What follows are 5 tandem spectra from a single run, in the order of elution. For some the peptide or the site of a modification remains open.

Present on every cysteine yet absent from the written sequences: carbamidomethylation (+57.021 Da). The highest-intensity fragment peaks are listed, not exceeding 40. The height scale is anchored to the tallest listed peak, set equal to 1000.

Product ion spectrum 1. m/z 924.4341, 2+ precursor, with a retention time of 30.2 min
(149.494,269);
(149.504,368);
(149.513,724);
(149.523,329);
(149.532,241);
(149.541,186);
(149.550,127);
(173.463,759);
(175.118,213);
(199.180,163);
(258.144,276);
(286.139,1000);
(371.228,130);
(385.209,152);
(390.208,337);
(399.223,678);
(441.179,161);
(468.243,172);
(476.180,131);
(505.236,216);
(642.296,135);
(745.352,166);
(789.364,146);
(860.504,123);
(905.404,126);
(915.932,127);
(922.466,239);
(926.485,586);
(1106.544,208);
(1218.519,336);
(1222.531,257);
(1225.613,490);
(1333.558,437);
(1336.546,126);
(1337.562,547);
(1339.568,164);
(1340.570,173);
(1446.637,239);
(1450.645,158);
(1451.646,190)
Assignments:
- y1 +R, 175.118
- y3 +TN, 390.208
- y4 +D, 505.236
- y5 +H, 642.296
- y6 +F, 789.364
- y11, 1218.519
- y12 +D, 1333.558
- y13 +I, 1446.637
- b3 +GDI, 286.139
- b4 +L, 399.223
- a3, 258.144
- a4, 371.228
Putative IDs:
* GDILIDGGNSNFHDTNR with an M+3 precursor [secure, 99%]
Share of listed intensity explained: 36%

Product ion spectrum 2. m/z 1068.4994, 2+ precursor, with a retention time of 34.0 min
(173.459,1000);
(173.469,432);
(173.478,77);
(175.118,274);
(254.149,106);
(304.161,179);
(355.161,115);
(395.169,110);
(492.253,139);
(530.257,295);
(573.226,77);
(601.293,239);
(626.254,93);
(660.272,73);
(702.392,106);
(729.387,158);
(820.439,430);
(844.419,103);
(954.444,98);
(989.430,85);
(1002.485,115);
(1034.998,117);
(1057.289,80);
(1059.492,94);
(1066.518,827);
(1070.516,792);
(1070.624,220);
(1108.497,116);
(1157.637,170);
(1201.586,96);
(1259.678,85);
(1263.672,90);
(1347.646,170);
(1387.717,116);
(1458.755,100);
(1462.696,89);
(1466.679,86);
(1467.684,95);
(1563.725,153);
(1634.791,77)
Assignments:
- y1 +R, 175.118
- y2 +E, 304.161
- y4 +PE, 530.257
- y5 +A, 601.293
- y6 +K, 729.387
- y7 +D, 844.419
Putative IDs:
* HGGADFTPFDMIDKAPEER with an M+3 precursor [probable, 85%]
Share of listed intensity explained: 16%

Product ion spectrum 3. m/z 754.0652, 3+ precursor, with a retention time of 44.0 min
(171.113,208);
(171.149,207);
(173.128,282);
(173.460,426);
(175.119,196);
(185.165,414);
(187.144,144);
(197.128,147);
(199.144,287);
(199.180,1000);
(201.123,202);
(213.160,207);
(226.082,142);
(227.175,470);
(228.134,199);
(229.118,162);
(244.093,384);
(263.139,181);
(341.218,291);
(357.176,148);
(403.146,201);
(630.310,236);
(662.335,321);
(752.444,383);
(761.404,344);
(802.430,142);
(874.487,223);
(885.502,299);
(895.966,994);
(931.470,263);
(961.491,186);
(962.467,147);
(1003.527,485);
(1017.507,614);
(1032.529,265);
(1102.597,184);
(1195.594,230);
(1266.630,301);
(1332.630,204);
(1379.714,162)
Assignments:
- y9, 1032.529
- y10 +Y, 1195.594
- y11 +A, 1266.630
- y12 +L, 1379.714
- y14²⁺ +AA, 761.404
- y17²⁺ +PTA, 895.966
- y19²⁺ +NE, 1017.507
- b2 +II, 227.175
- b3 +N, 341.218
- a2, 199.180
- int. INE, 357.176
Putative IDs:
* IINEPTAAALAYGVD[Methyl]KEQSQK [outside chance, 20%]
* IINEPTAAALAYGVDKE[Methyl]QSQK [outside chance, 15%]
The peaks do not settle the modification site.

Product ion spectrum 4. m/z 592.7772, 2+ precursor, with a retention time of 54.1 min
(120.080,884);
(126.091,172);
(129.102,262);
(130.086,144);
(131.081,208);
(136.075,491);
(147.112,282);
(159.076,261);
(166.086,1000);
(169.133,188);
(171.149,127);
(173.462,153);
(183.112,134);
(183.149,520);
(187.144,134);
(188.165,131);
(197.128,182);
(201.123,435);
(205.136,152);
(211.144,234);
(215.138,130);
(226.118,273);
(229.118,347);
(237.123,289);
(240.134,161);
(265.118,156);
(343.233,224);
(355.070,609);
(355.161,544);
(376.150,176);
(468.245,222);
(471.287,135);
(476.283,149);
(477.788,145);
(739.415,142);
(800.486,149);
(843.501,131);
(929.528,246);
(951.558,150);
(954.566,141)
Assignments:
- y1 +F, 166.086
- y2 +A, 237.123
- b3-H2O, 376.150
- a2, 265.118
- int. PQE, 355.161
- int. PQEI, 468.245
- F immonium, 120.080
- Y immonium, 136.075
Putative IDs:
* EYTPQEISAF [uncertain, 45%]

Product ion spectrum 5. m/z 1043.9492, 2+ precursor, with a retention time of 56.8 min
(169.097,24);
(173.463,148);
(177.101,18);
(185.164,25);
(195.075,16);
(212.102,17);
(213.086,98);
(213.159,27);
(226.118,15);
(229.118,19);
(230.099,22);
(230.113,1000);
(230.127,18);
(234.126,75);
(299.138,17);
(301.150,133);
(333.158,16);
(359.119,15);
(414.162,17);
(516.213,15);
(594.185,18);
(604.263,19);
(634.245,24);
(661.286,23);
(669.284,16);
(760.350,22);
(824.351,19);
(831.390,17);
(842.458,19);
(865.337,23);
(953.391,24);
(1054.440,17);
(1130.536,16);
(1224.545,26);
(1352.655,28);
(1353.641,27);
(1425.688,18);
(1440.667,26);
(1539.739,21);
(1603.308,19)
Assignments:
- y2 +PN, 230.113
- y3 +A, 301.150
- b2 +VL, 213.159
- b5 +EDM[Oxidation], 604.263
- b6 +G, 661.286
- b7 +Y, 824.351
- b8 +E, 953.391
- b9 +T, 1054.440
- b11 +GL, 1224.545
- y2-H2O, 212.102
- y2-NH3, 213.086
- b7-CH4SO, 760.350
- a2, 185.164
- int. AP, 169.097
- int. GGFA, 333.158
- int. GDEG, 359.119
Putative IDs:
* VLEDM[Oxidation]GYETGLGDEGGFAPN [probable, 90%]
Share of listed intensity explained: 70%

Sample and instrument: The proteins underwent trypsin digestion. These are HCD spectra acquired on Orbitrap Fusion.